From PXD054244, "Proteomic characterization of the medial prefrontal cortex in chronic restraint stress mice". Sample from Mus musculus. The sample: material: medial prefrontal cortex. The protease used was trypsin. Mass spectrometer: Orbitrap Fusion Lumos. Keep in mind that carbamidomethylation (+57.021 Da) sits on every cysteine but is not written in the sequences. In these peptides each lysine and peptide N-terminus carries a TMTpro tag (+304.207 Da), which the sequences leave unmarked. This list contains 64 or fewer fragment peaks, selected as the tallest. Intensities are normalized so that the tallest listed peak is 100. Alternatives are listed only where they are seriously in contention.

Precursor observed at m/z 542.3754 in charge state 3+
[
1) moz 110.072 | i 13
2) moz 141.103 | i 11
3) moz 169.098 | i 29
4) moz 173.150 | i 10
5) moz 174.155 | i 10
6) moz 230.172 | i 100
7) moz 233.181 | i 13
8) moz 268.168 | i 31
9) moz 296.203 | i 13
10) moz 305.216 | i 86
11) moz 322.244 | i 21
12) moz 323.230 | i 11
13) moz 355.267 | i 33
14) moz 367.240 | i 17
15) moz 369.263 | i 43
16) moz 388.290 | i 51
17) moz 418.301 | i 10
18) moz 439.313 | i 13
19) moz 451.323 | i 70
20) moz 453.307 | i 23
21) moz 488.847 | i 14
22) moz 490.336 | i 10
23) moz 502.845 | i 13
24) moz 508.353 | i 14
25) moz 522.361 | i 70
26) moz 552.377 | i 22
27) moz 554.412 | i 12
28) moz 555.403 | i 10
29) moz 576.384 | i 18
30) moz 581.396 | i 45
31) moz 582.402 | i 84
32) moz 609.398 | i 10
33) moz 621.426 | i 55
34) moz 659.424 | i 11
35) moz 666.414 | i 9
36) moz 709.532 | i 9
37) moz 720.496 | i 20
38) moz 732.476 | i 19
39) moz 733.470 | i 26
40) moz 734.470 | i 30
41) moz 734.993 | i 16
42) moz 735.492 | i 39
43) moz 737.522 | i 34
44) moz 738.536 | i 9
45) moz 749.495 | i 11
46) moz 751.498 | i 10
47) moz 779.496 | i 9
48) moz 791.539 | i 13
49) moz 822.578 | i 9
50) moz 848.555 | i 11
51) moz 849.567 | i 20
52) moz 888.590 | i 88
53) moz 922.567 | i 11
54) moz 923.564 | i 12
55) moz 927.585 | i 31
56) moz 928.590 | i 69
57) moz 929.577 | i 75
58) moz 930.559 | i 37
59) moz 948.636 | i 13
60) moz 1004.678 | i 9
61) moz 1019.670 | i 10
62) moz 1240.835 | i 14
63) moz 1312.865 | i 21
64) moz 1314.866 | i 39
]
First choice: KPAVVAK, probability 90%
PTMs: only the fixed ones | Calculated monoisotopic mass: 1624.0857 Da | Share of listed intensity explained: 34% | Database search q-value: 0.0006 | Residues whose order the peaks leave open: none
Assignments: 888.59 y6+, 305.22 cleaved tag, 522.36 y2+, 451.32 y1+, 621.43 y3+, 369.26 b1++, 737.52 b1+, 268.17 int. PAV, 453.31 b3++, 552.38 b5++, 720.50 y4+, 502.85 b4++, 791.54 y5+, 709.53 a1+, 1004.68 b4+